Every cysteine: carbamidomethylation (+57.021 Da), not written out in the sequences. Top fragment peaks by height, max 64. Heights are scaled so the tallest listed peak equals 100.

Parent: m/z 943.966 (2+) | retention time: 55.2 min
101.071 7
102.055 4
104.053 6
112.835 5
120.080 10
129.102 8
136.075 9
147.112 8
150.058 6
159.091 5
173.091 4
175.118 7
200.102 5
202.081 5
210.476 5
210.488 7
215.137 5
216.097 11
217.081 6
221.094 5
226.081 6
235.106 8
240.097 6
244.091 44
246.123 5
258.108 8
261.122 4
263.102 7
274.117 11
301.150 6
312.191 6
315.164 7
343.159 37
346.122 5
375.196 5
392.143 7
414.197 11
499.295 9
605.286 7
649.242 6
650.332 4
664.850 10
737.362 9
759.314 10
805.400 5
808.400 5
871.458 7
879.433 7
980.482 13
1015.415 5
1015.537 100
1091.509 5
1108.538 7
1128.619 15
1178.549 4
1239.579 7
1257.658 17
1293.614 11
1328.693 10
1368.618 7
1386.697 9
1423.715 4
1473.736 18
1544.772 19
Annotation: y1 +R = 175.118; y3 +AE = 375.196; y5 +TE = 605.286; y7 +SL = 805.400; y9 +PL = 1015.537; y10 +I = 1128.619; y11 +E = 1257.658; y12 +E = 1386.697; y13 +S = 1473.736; y14 +A = 1544.772; b2 +NE = 244.091; b3 +V = 343.159; b4 +A = 414.197; b7 +SEE = 759.314; b2-H2O = 226.081; a2 = 216.097; a3 = 315.164; internal-LT = 215.137; internal-SE = 217.081; internal-SEE = 346.122; immonium E = 102.055
Proposed sequence: NEVASEEIPLSLTEAER
Probability: 99%
Formula: C79H131N21O32
Calculated mass: 1885.9269 Da
Intensity explained: 54%
Backbone bonds with an ion: 11 of 16
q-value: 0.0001
Source protein: Spectrin beta chain (LOC116290061, A0A6P8HCV3)
Location: 1128-1144
Precursor neutral mass: 1885.917 Da
Peptide ends: one end was not made by the enzyme
Order taken from the database: N1-E2, P9-L10, S11-L12, T13-E14, A15-E16

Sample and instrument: Sample from Actinia fragacea. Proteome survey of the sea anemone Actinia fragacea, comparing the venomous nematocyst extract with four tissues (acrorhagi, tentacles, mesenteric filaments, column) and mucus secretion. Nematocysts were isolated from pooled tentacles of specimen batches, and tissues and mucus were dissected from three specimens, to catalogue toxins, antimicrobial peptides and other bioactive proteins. Sample details: extract: SDT buffer protein extract, trypsin digest. Peptides were produced with trypsin as the protease. Which instrument and fragmentation? Q Exactive HF and HCD.